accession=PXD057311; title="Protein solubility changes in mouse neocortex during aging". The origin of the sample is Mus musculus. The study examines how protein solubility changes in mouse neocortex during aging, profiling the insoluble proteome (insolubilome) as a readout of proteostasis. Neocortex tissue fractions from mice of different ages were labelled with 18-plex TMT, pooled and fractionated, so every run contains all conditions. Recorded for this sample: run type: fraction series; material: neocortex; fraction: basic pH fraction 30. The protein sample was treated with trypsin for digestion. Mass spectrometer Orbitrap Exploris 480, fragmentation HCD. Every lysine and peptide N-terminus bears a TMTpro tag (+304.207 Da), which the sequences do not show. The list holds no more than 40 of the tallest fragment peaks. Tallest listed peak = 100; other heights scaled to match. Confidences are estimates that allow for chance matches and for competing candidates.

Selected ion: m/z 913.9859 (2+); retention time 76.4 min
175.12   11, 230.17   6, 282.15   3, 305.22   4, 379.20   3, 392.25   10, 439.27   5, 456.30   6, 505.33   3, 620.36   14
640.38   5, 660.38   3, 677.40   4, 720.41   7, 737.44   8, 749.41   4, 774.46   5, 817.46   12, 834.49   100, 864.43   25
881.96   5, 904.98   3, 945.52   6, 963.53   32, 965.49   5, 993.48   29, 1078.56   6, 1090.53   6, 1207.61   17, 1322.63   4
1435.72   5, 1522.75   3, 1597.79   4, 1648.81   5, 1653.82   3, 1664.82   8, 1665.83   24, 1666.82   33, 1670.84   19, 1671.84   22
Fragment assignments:
| m/z | ion |
|---|---|
| 175.12 | y1 +R |
| 456.30 | y4 +PLA |
| 640.38 | y6 +PS |
| 737.44 | y7 +P |
| 834.49 | y8 +P |
| 963.53 | y9 +E |
| 1078.56 | y10 +D |
| 1207.61 | y11 +E |
| 1322.63 | y12 +D |
| 1435.72 | y13 +L |
| 392.25 | b1 +S |
| 505.33 | b2 +L |
| 620.36 | b3 +D |
| 749.41 | b4 +E |
| 864.43 | b5 +D |
| 993.48 | b6 +E |
| 1090.53 | b7 +P |
| 439.27 | y4-NH3 |
| 720.41 | y7-NH3 |
| 817.46 | y8-NH3 |
| 945.52 | y9-H2O |
| 965.49 | a6 |
| 904.98 | parent-H2O^2+ |
| 282.15 | int PPS |
| 379.20 | int PPPS |
| 305.22 | cleaved tag |
Top candidate: SLDEDEPPPSPLAR
Estimated probability: 0.99
Mods: only the fixed ones
Calculated monoisotopic mass: 1825.9382 Da
Precursor mass error: +10.4 ppm
Intensity explained: 70%
Bond coverage: 10 of 13
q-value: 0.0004
From protein: Sterile alpha motif domain-containing protein 14 (Samd14, Q8K070)
Species: Mus musculus
Measured neutral mass: 1825.957 Da
Order taken from the database: P9-S10, P11-A13